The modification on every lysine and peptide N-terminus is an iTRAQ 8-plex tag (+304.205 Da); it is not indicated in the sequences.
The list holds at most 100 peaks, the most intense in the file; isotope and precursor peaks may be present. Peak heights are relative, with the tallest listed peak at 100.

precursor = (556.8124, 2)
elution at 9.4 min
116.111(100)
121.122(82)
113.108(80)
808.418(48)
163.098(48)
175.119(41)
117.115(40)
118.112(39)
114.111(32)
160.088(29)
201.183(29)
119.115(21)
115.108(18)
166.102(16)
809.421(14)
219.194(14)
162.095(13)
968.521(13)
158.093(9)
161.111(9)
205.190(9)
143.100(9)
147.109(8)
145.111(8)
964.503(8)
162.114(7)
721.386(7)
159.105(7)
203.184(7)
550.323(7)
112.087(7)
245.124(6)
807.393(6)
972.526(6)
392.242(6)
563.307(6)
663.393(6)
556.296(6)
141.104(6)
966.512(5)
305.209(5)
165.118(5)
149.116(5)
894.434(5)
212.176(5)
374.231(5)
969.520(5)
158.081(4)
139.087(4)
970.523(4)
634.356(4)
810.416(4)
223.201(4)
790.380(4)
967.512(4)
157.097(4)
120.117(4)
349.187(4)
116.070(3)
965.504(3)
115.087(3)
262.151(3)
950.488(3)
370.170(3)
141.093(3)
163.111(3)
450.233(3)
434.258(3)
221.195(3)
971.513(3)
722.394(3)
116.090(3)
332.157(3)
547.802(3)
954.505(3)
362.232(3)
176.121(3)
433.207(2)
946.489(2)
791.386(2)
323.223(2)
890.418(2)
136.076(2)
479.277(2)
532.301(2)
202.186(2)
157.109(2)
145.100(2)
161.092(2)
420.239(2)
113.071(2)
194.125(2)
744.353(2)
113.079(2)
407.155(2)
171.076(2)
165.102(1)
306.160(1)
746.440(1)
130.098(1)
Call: SSALTSSR
Match probability: 99%
Lower-ranked matches: none
Cleavages seen: 7 of 7
Neutral mass: 1111.610 Da
Marked peaks: {"175.12": "y1", "262.15": "y2", "349.19": "y3", "450.23": "y4", "563.31": "y5", "634.36": "y6", "721.39": "y7", "392.24": "b1", "479.28": "b2", "550.32": "b3", "663.39": "b4", "157.11": "y1-H2O", "158.09": "y1-NH3", "245.12": "y2-NH3", "332.16": "y3-NH3", "433.21": "y4-NH3", "532.30": "b3-H2O", "746.44": "b5-H2O", "547.80": "precursor-H2O++", "112.09": "immonium R-NH3", "113.11": "reporter", "114.11": "reporter", "115.11": "reporter", "116.11": "reporter", "117.12": "reporter", "118.11": "reporter", "119.12": "reporter", "120.12": "reporter", "121.12": "reporter", "176.12": "y1 M+1", "722.39": "y7 M+1"}

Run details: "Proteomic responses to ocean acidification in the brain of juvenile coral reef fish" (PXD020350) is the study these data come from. The material is from Acanthochromis polyacanthus. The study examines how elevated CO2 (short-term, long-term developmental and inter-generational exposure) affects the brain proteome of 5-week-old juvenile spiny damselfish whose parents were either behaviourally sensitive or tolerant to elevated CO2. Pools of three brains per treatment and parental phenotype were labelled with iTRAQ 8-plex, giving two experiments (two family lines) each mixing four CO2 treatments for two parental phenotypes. Experimental condition: material: whole brain; time: juvenile, 5 weeks old; extract: protein, tryptic peptides, SCX fractionated; mixed channels: control and elevated CO2 (short-term, long-term, inter-generational) for sensitive and tolerant parental phenotypes. Proteins were cut into peptides with trypsin. The mass spectrometer was Q Exactive HF.